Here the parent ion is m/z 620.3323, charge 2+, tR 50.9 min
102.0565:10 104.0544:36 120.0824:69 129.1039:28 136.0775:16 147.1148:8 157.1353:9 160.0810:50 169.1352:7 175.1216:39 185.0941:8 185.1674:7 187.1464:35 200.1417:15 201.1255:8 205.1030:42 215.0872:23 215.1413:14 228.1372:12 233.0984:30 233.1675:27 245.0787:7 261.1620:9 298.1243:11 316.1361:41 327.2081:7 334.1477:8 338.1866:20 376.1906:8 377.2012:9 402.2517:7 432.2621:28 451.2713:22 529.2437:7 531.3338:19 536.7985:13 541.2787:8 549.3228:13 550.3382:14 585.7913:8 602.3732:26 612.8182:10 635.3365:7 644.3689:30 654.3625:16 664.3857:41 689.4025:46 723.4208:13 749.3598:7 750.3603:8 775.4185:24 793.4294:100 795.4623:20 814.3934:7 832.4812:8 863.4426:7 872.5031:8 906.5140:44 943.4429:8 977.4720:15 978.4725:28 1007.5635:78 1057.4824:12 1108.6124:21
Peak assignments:
793.4294: y6
1007.5635: y8
906.5140: y7
205.1030: a2
664.3857: y5
316.1361: b3-H2O
175.1216: y1
104.0544: Imm-M
187.1464: internal-TI-CO
233.0984: b2
775.4185: y6-H2O
215.0872: b2-H2O
451.2713: y3
1108.6124: y9
338.1866: y2
136.0775: Imm-Y
550.3382: y4
215.1413: internal-TI
102.0565: Imm-E
334.1477: b3
327.2081: internal-NVL
Ranking:
1) MTTIENVLYR (prob. 0.99)
PTMs: none; Monoisotopic mass: 1238.6329 Da; Error: +13.8 ppm; Bonds covered: 9 of 9; From protein: beta-galactosidase (KIJ07_03310, A0ABS7V254); Residues: 1-10; Precursor neutral mass: 1238.650 Da; Residues the ladder does not order: none

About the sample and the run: Protein digestion was performed with trypsin. Instrument used: Q Exactive HF-X. Fragmentation used: HCD.